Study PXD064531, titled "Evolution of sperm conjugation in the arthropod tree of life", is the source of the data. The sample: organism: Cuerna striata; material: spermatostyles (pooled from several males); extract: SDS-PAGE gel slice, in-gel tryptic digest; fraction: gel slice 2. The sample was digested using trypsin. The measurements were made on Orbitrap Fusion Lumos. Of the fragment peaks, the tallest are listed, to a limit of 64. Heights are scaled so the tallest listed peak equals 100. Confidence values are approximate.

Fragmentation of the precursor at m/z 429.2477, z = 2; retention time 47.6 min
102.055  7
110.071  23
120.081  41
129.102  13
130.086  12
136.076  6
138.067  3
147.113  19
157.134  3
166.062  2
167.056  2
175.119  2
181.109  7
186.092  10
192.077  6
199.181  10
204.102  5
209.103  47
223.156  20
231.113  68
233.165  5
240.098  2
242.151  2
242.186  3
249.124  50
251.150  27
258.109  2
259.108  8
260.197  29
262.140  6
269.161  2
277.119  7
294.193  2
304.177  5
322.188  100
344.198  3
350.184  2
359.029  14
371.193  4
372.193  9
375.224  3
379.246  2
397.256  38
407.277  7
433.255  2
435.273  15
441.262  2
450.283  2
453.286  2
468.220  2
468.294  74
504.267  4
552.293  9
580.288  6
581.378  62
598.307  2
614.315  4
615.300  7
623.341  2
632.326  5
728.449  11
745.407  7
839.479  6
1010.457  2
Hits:
  EFLAHIK (prob. 99%)
PTMs: none | Precursor mass error: +0.2 ppm | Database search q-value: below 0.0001 | Measured neutral mass: 856.481 Da | Residues whose order the peaks leave open: none
Matched peaks: 147.113 [y1] | 260.197 [y2] | 397.256 [y3] | 468.294 [y4] | 581.378 [y5] | 728.449 [y6] | 277.119 [b2] | 129.102 [y1-18] | 130.086 [y1-17] | 242.186 [y2-18] | 379.246 [y3-18] | 450.283 [y4-18] | 259.108 [b2-18] | 372.193 [b3-18] | 580.288 [b5-18] | 102.055 [a1] | 249.124 [a2] | 181.109 [internal-AH-28] | 209.103 [internal-AH] | 223.156 [internal-HI-28] | 251.150 [internal-HI] | 322.188 [internal-LAH] | 435.273 [internal-LAHI] | 110.071 [H immonium] | 120.081 [F immonium]